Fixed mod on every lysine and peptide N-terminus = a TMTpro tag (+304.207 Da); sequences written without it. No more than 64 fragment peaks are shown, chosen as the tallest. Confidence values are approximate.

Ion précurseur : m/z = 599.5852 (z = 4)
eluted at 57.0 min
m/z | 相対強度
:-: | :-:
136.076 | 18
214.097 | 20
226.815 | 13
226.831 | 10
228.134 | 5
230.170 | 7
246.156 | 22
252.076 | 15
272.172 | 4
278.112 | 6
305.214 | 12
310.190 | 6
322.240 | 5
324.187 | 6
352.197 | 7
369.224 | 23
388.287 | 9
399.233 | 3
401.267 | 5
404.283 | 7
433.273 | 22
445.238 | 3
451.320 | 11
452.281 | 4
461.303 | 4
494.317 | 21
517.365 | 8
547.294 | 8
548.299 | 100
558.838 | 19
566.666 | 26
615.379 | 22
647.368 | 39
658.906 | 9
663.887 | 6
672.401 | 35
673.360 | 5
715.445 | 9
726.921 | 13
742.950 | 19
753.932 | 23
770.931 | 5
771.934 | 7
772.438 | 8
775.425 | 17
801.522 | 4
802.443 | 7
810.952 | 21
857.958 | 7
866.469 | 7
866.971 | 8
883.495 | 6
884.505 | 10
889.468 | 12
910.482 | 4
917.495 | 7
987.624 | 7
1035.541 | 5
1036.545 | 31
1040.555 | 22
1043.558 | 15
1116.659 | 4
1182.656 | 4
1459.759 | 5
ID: QDVQNYNLESVKPPR
Match confidence: 99%
Molecular formula: C93[13C]14H173N25[15N]4O32
Error: -1.5 ppm
Explained intensity: 54%
Bond coverage: 12 of 14
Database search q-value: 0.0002
Source protein: Adventurous gliding motility protein U (B9G79_14345, A0A1Z3NB59)
Position in protein: 74-88
Order not fixed by the main ion series: S10-V11, P14-R15
Peak assignments:
y2 +PR 272.172
y3 +P 369.224
y4 +K 801.522
y4^2 401.267
y6 +SV 987.624
y6^2 494.317
y7 +E 1116.659
y7^2 558.838
y8^2 +L 615.379
y9^2 +N 672.401
y10^2 +Y 753.932
y11^2 +N 810.952
b1 +Q 433.273
b2 +D 548.299
b3 +V 647.368
b4 +Q 775.425
b5 +N 889.468
y3-NH3 352.197
y9-NH3^2 663.887
y11-NH3^2 802.443
y12-NH3^2 866.469
int VQ 228.134
int NY 278.112
imm. Y 136.076
whole tag 305.214
y12-NH3^2 13C 866.971

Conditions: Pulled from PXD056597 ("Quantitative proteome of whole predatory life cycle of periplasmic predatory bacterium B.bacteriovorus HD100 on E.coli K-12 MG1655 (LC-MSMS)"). The sample comes from Bdellovibrio bacteriovorus HD100. Enzyme used for proteolysis: trypsin. MS instrument: Orbitrap Fusion Lumos.